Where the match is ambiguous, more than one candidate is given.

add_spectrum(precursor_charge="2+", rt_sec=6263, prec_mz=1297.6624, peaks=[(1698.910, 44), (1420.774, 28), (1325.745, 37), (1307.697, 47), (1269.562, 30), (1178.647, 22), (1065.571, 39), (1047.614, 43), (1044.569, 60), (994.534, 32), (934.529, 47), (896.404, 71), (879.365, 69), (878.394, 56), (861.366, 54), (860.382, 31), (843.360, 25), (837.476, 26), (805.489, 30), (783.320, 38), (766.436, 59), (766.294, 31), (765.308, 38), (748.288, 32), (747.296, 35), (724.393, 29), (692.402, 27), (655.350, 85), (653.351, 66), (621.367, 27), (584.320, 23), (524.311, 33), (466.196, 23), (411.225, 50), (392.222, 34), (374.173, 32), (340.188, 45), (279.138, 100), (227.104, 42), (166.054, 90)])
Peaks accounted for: {"166.05": "y1", "279.14": "y2", "392.22": "y3", "1044.57": "y9", "1325.75": "y12", "1698.91": "y15", "466.20": "b4", "783.32": "b7", "896.40": "b8", "1269.56": "b11", "765.31": "b7-18", "766.29": "b7-17", "878.39": "b8-18", "227.10": "internal PE", "340.19": "internal EIP", "374.17": "internal PEF", "411.23": "internal IAPE", "524.31": "internal PEIAL", "621.37": "internal PIAPEI", "653.35": "internal PEIALE", "655.35": "internal PEFPIA"}
Candidates:
1. YTNSSTEIPEFPIAPEIALELLM[Oxidation]	90%
PTMs: oxidation on M23 | Molecular formula: C118H184N24O39S | Monoisotopic mass: 2593.2873 Da | Error: +8.8 ppm | Explained intensity: 60% | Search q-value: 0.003 | Organism: Homo sapiens | Precursor neutral mass: 2593.310 Da | Order taken from the database: Y1-S4, S5-E7, P9-F11, P12-A14, P15-E20

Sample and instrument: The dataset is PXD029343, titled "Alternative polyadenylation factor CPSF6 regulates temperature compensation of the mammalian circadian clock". Source organism: Homo sapiens. The protease here was trypsin. Data were collected with HCD fragmentation on Q Exactive HF.